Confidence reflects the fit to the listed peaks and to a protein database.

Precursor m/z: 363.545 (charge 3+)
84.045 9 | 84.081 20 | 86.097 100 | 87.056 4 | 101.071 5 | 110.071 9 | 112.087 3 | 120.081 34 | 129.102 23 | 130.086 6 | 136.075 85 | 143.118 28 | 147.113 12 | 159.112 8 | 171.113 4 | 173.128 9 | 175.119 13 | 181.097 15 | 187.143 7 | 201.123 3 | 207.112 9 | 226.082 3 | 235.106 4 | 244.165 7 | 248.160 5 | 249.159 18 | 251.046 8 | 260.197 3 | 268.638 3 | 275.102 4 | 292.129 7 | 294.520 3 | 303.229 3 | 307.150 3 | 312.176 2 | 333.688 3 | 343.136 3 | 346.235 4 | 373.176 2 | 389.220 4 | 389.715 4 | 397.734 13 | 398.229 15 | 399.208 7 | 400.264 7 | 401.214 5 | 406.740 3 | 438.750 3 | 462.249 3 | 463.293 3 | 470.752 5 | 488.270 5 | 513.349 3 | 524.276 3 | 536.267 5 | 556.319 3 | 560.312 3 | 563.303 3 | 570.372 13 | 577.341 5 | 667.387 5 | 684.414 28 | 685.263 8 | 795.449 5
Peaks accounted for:
* 147.113 = y(1) +K
* 244.165 = y(2) +P
* 400.264 = y(3) +R
* 513.349 = y(4) +I
* 570.372 = y(5) +G
* 684.414 = y(6) +N
* 406.740 = y(7)^2 +Q
* 488.270 = y(8)^2 +Y
* 129.102 = y(1)-H2O
* 130.086 = y(1)-NH3
* 667.387 = y(6)-NH3
* 795.449 = y(7)-NH3
* 398.229 = y(7)-NH3^2
* 249.159 = a(2)
* 143.118 = GI-CO internal
* 171.113 = GI internal
* 292.129 = YQ internal
* 84.045 = imm Q-NH3
* 84.081 = imm K-NH3
* 86.097 = imm L/I
* 87.056 = imm N
* 101.071 = imm Q
* 112.087 = imm R-NH3
* 136.075 = imm Y
Proposed sequence: LYQNGIRPK
Confidence: 99%
Calculated monoisotopic mass: 1087.6138 Da | Bonds covered: 8 of 8 | Source protein: Ran GTPase-activating protein 1 (RNA1, P11745) | Species: Saccharomyces cerevisiae

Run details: Biological source: Saccharomyces cerevisiae. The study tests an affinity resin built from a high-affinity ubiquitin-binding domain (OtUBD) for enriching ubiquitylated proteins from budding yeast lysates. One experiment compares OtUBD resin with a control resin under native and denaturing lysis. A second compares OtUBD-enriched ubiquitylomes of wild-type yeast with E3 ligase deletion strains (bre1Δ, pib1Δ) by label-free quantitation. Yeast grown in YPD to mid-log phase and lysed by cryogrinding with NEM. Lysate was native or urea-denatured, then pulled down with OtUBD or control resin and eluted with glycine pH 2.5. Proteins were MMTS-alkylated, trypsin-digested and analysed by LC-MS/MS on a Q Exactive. Recorded for this sample: material: whole cell lysate, affinity pulldown eluate; medium: YPD; time: mid-exponential phase. Peptides were produced with trypsin as the protease. The mass spectrometer used for acquisition was Q Exactive.